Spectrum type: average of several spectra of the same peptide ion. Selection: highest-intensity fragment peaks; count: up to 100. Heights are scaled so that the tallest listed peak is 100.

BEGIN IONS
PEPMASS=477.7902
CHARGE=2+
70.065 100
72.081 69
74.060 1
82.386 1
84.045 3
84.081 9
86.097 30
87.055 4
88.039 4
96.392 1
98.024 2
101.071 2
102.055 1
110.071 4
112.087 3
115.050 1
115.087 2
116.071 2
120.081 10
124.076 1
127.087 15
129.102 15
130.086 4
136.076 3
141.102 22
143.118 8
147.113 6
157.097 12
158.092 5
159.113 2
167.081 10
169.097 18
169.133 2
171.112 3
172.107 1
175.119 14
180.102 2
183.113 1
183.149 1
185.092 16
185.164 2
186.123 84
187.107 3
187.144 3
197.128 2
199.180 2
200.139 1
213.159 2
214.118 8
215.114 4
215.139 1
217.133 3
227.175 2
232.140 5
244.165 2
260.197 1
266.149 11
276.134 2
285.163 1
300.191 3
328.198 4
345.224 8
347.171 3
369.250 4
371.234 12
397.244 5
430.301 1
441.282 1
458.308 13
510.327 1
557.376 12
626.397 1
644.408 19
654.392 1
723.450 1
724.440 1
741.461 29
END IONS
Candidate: NVPSVILGR, probability 99%
Chemical formula: C42H75N13O12; Calculated monoisotopic mass: 953.5658 Da; Bond coverage: 7 of 8; Residues the ladder does not order: N1-V2
Labelled peaks:
  70.065 P immonium
  72.081 V immonium
  86.097 L/I immonium
  87.055 a1
  112.087 R-NH3 immonium
  143.118 LG-CO internal
  157.097 PS-CO internal
  158.092 y1-NH3
  159.113 SV-CO internal
  167.081 PS-H2O internal
  169.097 SV-H2O internal
  169.133 VP-CO internal
  171.112 LG internal
  175.119 y1
  185.092 PS internal
  185.164 VI-CO internal
  186.123 a2
  187.107 SV internal
  197.128 VP internal
  199.180 IL-CO internal
  213.159 VI internal
  214.118 b2
  215.114 y2-NH3
  227.175 IL internal
  232.140 y2
  300.191 SVI internal
  328.198 y3-NH3
  345.224 y3
  371.234 y7 2+
  397.244 PSVI internal
  441.282 y4-NH3
  458.308 y4
  510.327 PSVIL internal
  557.376 y5
  626.397 y6-H2O
  644.408 y6
  724.440 y7-NH3
  741.461 y7

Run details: Sample organism: Escherichia coli. Peptide fragmentation: HCD.